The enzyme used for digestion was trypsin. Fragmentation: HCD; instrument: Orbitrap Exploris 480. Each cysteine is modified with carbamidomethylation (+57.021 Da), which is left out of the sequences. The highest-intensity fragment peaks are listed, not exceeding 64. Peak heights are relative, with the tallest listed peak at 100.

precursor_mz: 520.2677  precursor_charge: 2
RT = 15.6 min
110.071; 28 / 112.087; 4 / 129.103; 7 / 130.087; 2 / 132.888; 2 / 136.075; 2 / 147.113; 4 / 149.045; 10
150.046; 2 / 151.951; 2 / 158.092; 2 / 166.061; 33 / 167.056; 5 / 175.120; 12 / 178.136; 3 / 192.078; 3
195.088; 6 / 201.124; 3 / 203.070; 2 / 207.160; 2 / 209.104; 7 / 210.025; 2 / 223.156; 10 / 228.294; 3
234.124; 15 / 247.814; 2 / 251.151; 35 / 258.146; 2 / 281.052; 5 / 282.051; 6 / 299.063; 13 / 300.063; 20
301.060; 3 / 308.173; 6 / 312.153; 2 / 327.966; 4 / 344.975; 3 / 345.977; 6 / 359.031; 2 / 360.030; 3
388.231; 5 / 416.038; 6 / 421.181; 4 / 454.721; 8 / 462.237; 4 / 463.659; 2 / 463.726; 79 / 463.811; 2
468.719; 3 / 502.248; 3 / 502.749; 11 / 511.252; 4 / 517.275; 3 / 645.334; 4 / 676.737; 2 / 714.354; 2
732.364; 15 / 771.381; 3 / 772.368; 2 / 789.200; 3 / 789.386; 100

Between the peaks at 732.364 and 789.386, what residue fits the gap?
The separation is 57.022, consistent with glycine (G) at residue mass 57.021.

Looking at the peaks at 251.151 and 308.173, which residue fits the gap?
The residue mass of glycine (G) is 57.021, which matches the gap of 57.022.

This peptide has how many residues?
It contains 10 residues.

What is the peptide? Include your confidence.
IHGSQEAAAR
How sure: 99%

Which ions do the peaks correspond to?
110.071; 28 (immonium H) / 112.087; 4 (immonium R-NH3) / 129.103; 7 (unknown) / 130.087; 2 (unknown) / 132.888; 2 (unknown) / 136.075; 2 (unknown) / 147.113; 4 (unknown) / 149.045; 10 (unknown)
150.046; 2 (unknown) / 151.951; 2 (unknown) / 158.092; 2 (y1-NH3) / 166.061; 33 (unknown) / 167.056; 5 (unknown) / 175.120; 12 (y1) / 178.136; 3 (unknown) / 192.078; 3 (unknown)
195.088; 6 (internal-HG) / 201.124; 3 (unknown) / 203.070; 2 (unknown) / 207.160; 2 (unknown) / 209.104; 7 (unknown) / 210.025; 2 (unknown) / 223.156; 10 (a2) / 228.294; 3 (unknown)
234.124; 15 (unknown) / 247.814; 2 (unknown) / 251.151; 35 (b2) / 258.146; 2 (unknown) / 281.052; 5 (unknown) / 282.051; 6 (unknown) / 299.063; 13 (unknown) / 300.063; 20 (unknown)
301.060; 3 (unknown) / 308.173; 6 (b3) / 312.153; 2 (unknown) / 327.966; 4 (unknown) / 344.975; 3 (unknown) / 345.977; 6 (unknown) / 359.031; 2 (unknown) / 360.030; 3 (unknown)
388.231; 5 (y4) / 416.038; 6 (unknown) / 421.181; 4 (unknown) / 454.721; 8 (y9-H2O²⁺) / 462.237; 4 (unknown) / 463.659; 2 (unknown) / 463.726; 79 (y9²⁺) / 463.811; 2 (unknown)
468.719; 3 (unknown) / 502.248; 3 (unknown) / 502.749; 11 (unknown) / 511.252; 4 (unknown) / 517.275; 3 (y5) / 645.334; 4 (y6) / 676.737; 2 (unknown) / 714.354; 2 (y7-H2O)
732.364; 15 (y7) / 771.381; 3 (y8-H2O) / 772.368; 2 (y8-NH3) / 789.200; 3 (unknown) / 789.386; 100 (y8)

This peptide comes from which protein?
PH domain-containing protein (A0A8R2M704), residues 454 to 463 (not unique: other genes encoding it, 2).